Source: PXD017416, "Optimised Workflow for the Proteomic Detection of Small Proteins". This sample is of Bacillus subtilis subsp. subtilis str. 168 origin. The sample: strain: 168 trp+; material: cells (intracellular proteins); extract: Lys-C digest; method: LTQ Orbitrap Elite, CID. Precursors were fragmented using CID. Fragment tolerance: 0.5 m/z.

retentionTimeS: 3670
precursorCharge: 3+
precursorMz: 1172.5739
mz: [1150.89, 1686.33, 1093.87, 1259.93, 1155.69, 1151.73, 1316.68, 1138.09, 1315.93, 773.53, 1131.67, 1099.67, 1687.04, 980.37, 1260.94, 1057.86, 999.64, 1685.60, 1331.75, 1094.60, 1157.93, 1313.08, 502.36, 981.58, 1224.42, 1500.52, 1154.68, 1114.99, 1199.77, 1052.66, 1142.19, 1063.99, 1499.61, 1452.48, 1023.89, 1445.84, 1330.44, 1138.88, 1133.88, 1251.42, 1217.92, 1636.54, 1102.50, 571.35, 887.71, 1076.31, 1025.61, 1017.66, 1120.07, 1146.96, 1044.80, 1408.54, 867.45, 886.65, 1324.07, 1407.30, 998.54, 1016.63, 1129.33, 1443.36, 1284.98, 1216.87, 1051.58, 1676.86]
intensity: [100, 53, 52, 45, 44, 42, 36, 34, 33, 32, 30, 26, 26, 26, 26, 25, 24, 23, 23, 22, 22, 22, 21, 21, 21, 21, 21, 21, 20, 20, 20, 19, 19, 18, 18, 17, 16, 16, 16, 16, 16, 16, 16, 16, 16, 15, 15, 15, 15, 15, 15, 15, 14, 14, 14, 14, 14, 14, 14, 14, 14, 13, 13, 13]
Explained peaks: y4 (502.36), y7 (773.53), b9-H2O (867.45), y8 (886.65), b10 (998.54), y9-H2O (999.64), y9 (1017.66), b11-H2O (1051.58), b11-NH3 (1052.66), y20++ (1093.87), y10 (1131.67), y21++ (1150.89), b22++ (1157.93), b12 (1216.87), y22++ (1224.42), y23++ (1259.93), b25++ (1315.93), y12 (1331.75), y26++ (1408.54), y13 (1445.84), b32++ (1685.60)
Putative peptide: TVPQGMSALLAFNPDQEAEANEANMLSAIQQVK
Conf.: 90%
Molecular formula: C150H243N41O52S2
Matched intensity: 38%
Backbone bonds with an ion: 14 of 32
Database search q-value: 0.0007
Species: Bacillus subtilis
Precursor neutral mass: 3514.700 Da
Order not shown by the fragments: T1-S7, A8-L10, P14-A20, S27-I29, Q30-V32